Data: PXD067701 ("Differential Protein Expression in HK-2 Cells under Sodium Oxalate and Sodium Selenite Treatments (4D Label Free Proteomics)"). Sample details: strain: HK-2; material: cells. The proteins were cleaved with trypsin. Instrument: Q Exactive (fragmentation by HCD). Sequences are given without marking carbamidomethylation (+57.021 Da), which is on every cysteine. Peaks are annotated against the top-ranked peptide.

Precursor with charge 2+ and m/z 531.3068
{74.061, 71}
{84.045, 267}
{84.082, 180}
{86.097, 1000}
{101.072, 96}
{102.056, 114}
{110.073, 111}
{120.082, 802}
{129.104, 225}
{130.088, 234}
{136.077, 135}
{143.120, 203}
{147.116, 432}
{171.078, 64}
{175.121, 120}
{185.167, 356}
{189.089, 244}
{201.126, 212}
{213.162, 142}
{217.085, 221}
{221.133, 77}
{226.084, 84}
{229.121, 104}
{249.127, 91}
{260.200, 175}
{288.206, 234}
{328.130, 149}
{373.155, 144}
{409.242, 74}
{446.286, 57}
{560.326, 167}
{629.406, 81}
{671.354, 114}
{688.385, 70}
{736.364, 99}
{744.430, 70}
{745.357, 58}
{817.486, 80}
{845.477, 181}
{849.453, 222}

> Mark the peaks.
74.061 imm(T); 84.045 imm(E-H2O); 84.082 imm(K-NH3); 86.097 imm(L/I); 102.056 imm(E); 129.104 y1-H2O; 130.088 y1-NH3; 147.116 y1; 185.167 a2; 213.162 b2; 260.200 y2; 736.364 y6; 849.453 y7

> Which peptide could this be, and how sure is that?
VILMDETLK (near certain)

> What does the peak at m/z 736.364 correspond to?
For m/z 736.364, the assignment is y6: the last 6 residues (MDETLK), charge 1+.

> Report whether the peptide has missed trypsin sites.
No, none.

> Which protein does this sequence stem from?
Sarcoplasmic/endoplasmic reticulum calcium ATPase 2 (ATP2A2, P16615), residues 976 to 984.

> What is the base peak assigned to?
The signal at m/z 86.097 corresponds to imm(L/I), namely the immonium ion of leucine or isoleucine.